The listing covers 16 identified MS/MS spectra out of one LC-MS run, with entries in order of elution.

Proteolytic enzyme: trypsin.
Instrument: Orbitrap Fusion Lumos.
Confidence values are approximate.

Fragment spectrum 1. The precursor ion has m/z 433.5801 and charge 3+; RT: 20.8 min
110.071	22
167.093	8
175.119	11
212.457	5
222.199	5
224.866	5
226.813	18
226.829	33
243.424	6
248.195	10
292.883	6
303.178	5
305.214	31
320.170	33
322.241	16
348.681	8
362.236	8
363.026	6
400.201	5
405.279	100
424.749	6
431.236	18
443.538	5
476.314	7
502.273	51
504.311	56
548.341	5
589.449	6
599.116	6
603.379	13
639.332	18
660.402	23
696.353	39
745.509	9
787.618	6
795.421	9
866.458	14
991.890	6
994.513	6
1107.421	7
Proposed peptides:
#1 (tmtpro)-GAAVGHAQQR (99%)
Calculated mass: 1297.7176 Da | Precursor mass error: +0.7 ppm | Order not shown by the fragments: none
Labelled peaks: 110.071 immonium H, 175.119 y1, 303.178 y2, 305.214 tag ion, 320.170 y5^2+, 348.681 y6^2+, 362.236 b1, 405.279 a2, 431.236 y3, 476.314 a3, 502.273 y4, 504.311 b3, 603.379 b4, 639.332 y5, 660.402 b5, 696.353 y6, 795.421 y7, 866.458 y8

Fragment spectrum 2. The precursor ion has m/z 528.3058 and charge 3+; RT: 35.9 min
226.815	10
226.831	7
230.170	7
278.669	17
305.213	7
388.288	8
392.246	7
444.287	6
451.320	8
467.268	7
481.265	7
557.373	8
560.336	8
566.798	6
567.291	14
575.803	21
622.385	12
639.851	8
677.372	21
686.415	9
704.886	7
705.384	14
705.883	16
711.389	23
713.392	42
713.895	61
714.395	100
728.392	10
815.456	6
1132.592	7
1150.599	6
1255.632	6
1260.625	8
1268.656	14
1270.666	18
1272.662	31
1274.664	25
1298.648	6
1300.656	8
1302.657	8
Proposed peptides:
#1 (tmtpro)-RLEEEGNK(tmtpro) (90%)
Calculated mass: 1581.8972 Da | Precursor mass error: -1.0 ppm | Order not shown by the fragments: R1-E5, G6-N7
Labelled peaks: 305.213 tag ion, 451.320 y1, 481.265 b5^2+, 557.373 b2-NH3, 566.798 b7^2+, 622.385 y3, 686.415 b3-NH3, 815.456 b4-NH3, 1132.592 b7

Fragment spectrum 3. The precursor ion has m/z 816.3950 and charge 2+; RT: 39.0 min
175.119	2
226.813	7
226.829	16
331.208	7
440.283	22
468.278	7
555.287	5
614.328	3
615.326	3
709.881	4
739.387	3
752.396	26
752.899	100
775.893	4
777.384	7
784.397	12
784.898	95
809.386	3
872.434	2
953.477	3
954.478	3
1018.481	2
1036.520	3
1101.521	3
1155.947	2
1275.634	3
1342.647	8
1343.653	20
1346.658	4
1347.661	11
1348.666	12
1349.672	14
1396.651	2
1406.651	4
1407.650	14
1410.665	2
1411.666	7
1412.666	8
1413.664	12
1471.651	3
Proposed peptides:
#1 (tmtpro)-YM(ox)ANAM(ox)GPEGVR (90%)
Calculated mass: 1630.7768 Da | Precursor mass error: -0.8 ppm | Order not shown by the fragments: M2-M6, G7-E9, G10-V11
Labelled peaks: 175.119 y1, 331.208 y3, 440.283 a1, 468.278 b1, 614.328 y6, 784.397 p-CH4SO^2+, 953.477 y10-CH4SO, 954.478 y10-CH4SO isotope, 1018.481 b6

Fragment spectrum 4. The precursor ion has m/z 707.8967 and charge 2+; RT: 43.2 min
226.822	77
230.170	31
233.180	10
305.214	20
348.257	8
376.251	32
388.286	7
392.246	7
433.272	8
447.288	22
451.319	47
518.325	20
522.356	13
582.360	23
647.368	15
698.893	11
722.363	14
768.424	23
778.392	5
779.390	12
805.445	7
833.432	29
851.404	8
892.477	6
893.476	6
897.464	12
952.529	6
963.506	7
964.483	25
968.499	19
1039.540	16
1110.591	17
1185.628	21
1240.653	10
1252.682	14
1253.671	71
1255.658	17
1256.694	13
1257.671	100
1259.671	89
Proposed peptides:
#1 (tmtpro)-AAAEGEMK(tmtpro) (99%)
Calculated mass: 1413.7783 Da | Precursor mass error: +0.4 ppm | Order not shown by the fragments: G5-E6
Labelled peaks: 305.214 tag ion, 348.257 a1, 376.251 b1, 447.288 b2, 451.319 y1, 518.325 b3, 582.360 y2, 647.368 b4, 698.893 p-H2O^2+, 768.424 y4, 833.432 b6, 897.464 y5, 968.499 y6, 1039.540 y7
Further peaks fit a co-eluting peptide: (tmtpro)-SASGDELK(tmtpro)/2 at m/z 707.91, with 722.363 b5, 851.404 b6, 952.529 y6, 964.483 b7

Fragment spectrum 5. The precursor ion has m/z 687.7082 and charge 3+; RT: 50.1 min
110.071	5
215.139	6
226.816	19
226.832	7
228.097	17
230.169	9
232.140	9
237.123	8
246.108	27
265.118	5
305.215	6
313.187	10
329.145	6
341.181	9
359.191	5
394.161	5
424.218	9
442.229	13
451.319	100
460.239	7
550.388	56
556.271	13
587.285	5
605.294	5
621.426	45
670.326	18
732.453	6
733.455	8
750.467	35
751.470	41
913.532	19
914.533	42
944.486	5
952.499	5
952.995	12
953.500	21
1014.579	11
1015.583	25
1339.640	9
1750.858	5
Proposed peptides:
#1 (tmtpro)-YNREEDIDVTAK(tmtpro) (90%)
Calculated mass: 2060.1035 Da | Precursor mass error: -0.4 ppm | Order not shown by the fragments: Y1-D6, I7-D8, V9-A11
Labelled peaks: 305.215 tag ion, 451.319 y1, 556.271 b6^2+, 670.326 b8^2+, 1339.640 b8

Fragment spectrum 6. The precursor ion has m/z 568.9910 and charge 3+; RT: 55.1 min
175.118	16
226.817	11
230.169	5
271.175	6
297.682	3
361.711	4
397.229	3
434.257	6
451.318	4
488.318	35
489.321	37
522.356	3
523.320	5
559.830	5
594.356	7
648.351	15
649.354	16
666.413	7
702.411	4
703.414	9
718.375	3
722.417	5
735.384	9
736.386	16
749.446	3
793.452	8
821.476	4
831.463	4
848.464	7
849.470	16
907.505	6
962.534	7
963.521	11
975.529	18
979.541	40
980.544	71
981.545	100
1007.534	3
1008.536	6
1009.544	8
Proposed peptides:
#1 (tmtpro)-FAAQAVM(ox)GSAK(tmtpro) (90%)
Calculated mass: 1703.9526 Da | Precursor mass error: -0.8 ppm | Order not shown by the fragments: F1-A2, V6-M7, G8-S9
Labelled peaks: 451.318 y1, 522.356 y2, 523.320 b2, 594.356 b3, 666.413 y4, 722.417 b4, 749.446 y5-CH4SO, 793.452 b5
Further peaks fit a co-eluting peptide: (tmtpro)-EVDSIIR/2 at m/z 568.34, with 175.118 y1, 488.318 y4, 648.351 b3, 702.411 y6, 735.384 b4, 848.464 b5

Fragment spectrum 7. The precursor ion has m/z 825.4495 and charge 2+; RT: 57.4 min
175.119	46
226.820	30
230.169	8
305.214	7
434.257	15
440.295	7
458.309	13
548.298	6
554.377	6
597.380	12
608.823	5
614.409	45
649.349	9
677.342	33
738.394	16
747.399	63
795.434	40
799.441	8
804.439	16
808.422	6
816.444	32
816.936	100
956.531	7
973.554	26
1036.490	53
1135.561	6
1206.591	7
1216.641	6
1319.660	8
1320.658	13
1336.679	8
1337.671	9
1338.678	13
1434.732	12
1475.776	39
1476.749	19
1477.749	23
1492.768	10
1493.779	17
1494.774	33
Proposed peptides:
#1 (tmtpro)-ENEPFDVALRR (99%)
Calculated mass: 1648.8858 Da | Precursor mass error: -0.8 ppm | Order not shown by the fragments: P4-D6, L9-R10
Labelled peaks: 175.119 y1, 305.214 tag ion, 434.257 b1, 440.295 int. VALR, 548.298 b2, 597.380 y5-NH3, 608.823 y10^2+, 614.409 y5, 649.349 a3, 677.342 b3, 738.394 b10^2+, 816.444 p-H2O^2+, 816.936 p-NH3^2+, 956.531 y8-NH3, 973.554 y8, 1036.490 b6, 1135.561 b7, 1206.591 b8, 1216.641 y10, 1475.776 b10

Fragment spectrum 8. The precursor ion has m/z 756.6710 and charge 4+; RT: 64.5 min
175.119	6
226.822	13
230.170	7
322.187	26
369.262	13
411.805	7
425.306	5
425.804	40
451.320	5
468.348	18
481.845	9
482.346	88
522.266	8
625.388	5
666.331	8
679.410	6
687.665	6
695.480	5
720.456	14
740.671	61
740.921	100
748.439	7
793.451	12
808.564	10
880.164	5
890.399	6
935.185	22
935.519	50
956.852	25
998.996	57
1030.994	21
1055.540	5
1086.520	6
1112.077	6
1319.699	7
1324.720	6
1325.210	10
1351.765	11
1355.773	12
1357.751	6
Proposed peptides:
#1 (tmtpro)-K(tmtpro)LIPPSQTFPRPAPM(ox)SEAEFR (90%)
Calculated mass: 3022.6559 Da | Precursor mass error: -0.3 ppm | Order not shown by the fragments: P4-R11, P12-E17, A18-E19
Labelled peaks: 175.119 y1, 322.187 y2, 369.262 b1^2+, 425.804 b2^2+, 482.346 b3^2+, 522.266 y4, 625.388 b11^3+, 687.665 y18^3+, 740.671 p-CH4SO^4+, 740.921 p-CH4SO^4+ isotope, 998.996 y18-CH4SO^2+, 1030.994 y18^2+, 1086.520 y10-CH4SO

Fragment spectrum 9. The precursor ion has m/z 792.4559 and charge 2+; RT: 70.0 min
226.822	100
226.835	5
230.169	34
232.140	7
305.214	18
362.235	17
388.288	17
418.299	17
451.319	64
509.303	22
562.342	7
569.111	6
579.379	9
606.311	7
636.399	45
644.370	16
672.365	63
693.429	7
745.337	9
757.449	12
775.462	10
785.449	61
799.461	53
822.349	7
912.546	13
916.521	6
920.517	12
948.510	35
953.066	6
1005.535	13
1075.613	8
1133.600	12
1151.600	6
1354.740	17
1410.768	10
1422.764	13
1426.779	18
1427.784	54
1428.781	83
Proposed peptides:
#1 (tmtpro)-GFYLYGQK(tmtpro) (99%)
Calculated mass: 1582.9005 Da | Precursor mass error: -2.0 ppm | Order not shown by the fragments: none
Labelled peaks: 305.214 tag ion, 362.235 b1, 451.319 y1, 509.303 b2, 579.379 y2, 636.399 y3, 644.370 a3, 672.365 b3, 785.449 b4, 799.461 y4, 912.546 y5, 920.517 a5, 948.510 b5, 1005.535 b6, 1075.613 y6, 1133.600 b7

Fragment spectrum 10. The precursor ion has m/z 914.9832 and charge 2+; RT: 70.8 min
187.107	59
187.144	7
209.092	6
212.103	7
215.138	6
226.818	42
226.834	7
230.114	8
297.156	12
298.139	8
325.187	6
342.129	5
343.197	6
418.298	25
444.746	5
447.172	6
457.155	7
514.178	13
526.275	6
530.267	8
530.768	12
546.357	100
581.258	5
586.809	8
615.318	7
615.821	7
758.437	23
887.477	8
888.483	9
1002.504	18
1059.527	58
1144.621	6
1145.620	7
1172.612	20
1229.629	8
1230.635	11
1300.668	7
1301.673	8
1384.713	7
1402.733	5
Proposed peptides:
#1 (tmtpro)-LQPDEDGIGATLQPA (99%)
Calculated mass: 1827.9539 Da | Precursor mass error: -1.1 ppm | Order not shown by the fragments: P3-D4, T11-Q13, P14-A15
Labelled peaks: 187.107 y2, 187.144 int. TL-CO, 212.103 int. GAT-H2O, 215.138 int. TL, 230.114 int. GAT, 297.156 y3-H2O, 298.139 y3-NH3, 325.187 int. TLQ-H2O, 342.129 int. PDE, 343.197 int. TLQ, 418.298 b1, 457.155 int. PDED, 514.178 int. PDEDG, 546.357 b2, 758.437 b4, 887.477 b5, 1002.504 b6, 1059.527 b7, 1144.621 a8, 1145.620 a8 isotope, 1172.612 b8, 1229.629 b9, 1230.635 b9 isotope, 1300.668 b10, 1301.673 b10 isotope

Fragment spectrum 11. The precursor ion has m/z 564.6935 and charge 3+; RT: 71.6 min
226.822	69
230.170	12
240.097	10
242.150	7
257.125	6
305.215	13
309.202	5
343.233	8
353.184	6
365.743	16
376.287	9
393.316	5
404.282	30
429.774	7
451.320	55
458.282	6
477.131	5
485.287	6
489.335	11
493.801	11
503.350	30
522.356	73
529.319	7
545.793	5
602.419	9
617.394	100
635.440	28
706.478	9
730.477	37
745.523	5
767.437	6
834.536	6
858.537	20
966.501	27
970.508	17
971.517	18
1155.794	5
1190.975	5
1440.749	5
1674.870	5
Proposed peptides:
#1 (tmtpro)-VVNLQQAIAK(tmtpro) (99%)
Calculated mass: 1691.0591 Da | Precursor mass error: -0.2 ppm | Order not shown by the fragments: none
Labelled peaks: 242.150 int. LQ, 257.125 int. QQ, 305.215 tag ion, 376.287 a1, 404.282 b1, 451.320 y1, 503.350 b2, 522.356 y2, 617.394 b3, 635.440 y3, 706.478 y4, 730.477 b4, 834.536 y5, 858.537 b5

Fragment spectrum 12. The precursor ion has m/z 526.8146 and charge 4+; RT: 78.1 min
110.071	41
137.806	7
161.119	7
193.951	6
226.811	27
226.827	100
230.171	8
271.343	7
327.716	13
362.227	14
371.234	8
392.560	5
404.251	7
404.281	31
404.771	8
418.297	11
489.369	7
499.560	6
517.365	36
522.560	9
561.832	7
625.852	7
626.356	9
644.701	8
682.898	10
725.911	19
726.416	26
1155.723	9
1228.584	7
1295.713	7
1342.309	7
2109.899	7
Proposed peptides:
#1 (tmtpro)-VLHSLEQALSK(tmtpro)DR (90%)
Calculated mass: 2103.2297 Da | Precursor mass error: -0.2 ppm | Order not shown by the fragments: E6-R13
Labelled peaks: 110.071 immonium H, 327.716 b3^2+, 362.227 b4-H2O^2+, 371.234 b4^2+, 404.281 b1, 489.369 a2, 517.365 b2, 522.560 p-NH3^4+, 625.852 y8^2+, 626.356 y8^2+ isotope, 682.898 b10-H2O^2+, 725.911 y10^2+, 726.416 y10^2+ isotope

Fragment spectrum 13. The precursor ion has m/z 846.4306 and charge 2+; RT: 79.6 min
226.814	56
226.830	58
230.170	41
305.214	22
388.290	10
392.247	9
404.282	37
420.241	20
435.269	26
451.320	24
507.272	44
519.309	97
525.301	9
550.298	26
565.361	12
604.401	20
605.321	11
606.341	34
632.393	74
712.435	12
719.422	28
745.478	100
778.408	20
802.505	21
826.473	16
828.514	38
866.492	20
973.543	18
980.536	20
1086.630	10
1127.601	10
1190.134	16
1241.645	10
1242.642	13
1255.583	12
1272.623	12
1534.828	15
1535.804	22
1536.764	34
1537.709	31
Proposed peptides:
#1 (tmtpro)-DQGPPDLDDIFR (90%)
Calculated mass: 1690.8487 Da | Precursor mass error: -1.2 ppm | Order not shown by the fragments: Q2-G3, P4-D6, L7-D8, I10-R12
Labelled peaks: 305.214 tag ion, 392.247 a1, 420.241 b1, 435.269 y3, 550.298 y4, 605.321 b3, 778.408 y6, 1272.623 y11
Further peaks fit a co-eluting peptide: (tmtpro)-SDVLFNFNK(tmtpro)/2 at m/z 846.48, with 451.320 y1, 507.272 b2, 565.361 y2, 606.341 b3, 712.435 y3, 719.422 b4, 826.473 y4, 866.492 b5, 973.543 y5, 980.536 b6, 1086.630 y6, 1127.601 b7, 1241.645 b8

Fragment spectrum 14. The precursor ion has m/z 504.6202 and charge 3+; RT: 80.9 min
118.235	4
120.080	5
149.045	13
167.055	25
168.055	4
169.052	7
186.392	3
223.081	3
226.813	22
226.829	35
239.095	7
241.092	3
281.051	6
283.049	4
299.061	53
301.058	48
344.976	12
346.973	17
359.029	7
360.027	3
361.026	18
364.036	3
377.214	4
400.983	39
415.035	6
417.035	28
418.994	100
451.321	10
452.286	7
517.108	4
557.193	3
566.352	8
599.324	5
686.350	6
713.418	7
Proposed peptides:
#1 (tmtpro)-FM(ox)SLFDK(tmtpro) (90%)
Calculated mass: 1510.8351 Da | Precursor mass error: +2.4 ppm | Order not shown by the fragments: none
Labelled peaks: 120.080 immonium F, 451.321 y1, 452.286 b1, 566.352 y2, 599.324 b2, 686.350 b3, 713.418 y3

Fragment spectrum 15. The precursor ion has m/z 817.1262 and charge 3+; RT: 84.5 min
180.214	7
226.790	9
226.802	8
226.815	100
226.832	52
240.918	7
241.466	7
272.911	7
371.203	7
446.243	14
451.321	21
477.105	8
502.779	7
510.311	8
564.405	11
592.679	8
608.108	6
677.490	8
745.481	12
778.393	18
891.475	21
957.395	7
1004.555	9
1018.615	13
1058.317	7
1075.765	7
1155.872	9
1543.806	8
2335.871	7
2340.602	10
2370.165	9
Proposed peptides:
#1 (tmtpro)-ASEGELLAQVEPEDLIK(tmtpro) (90%)
Calculated mass: 2448.3609 Da | Precursor mass error: -1.7 ppm | Order not shown by the fragments: A1-E5, A8-E11, P12-D14
Labelled peaks: 451.321 y1, 564.405 y2, 677.490 y3, 778.393 b5, 891.475 b6, 1004.555 b7, 1018.615 y6

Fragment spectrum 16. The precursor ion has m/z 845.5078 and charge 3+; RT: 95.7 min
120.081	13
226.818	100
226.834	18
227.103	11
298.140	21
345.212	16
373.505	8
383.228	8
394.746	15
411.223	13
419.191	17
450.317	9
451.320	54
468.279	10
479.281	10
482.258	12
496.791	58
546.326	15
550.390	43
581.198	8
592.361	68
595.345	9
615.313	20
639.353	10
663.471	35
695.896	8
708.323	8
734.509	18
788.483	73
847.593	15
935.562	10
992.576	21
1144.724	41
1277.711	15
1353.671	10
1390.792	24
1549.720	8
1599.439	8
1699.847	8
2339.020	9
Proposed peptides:
#1 (tmtpro)-SSIPVFGVDALPEALALVK(tmtpro) (90%)
#2 (tmtpro)-TSVPVFGVDALPEALALVK(tmtpro) (5%)
More than one sequence is compatible with the scan.
Calculated mass: 2533.5017 Da | Precursor mass error: -0.0 ppm | Order not shown by the fragments: S1-S2, P4-V5, V8-A10, P12-A14
Labelled peaks under the best match: 120.081 immonium F, 227.103 int. PE, 298.140 int. PEA, 411.223 int. ALPE, 419.191 int. FGVD, 451.320 y1, 479.281 b2, 482.258 int. PEALA, 550.390 y2, 592.361 b3, 595.345 int. PEALAL, 615.313 int. PVFGVD, 663.471 y3, 734.509 y4, 788.483 b5, 847.593 y5, 935.562 b6, 992.576 b7, 1144.724 y8, 1277.711 b10, 1390.792 b11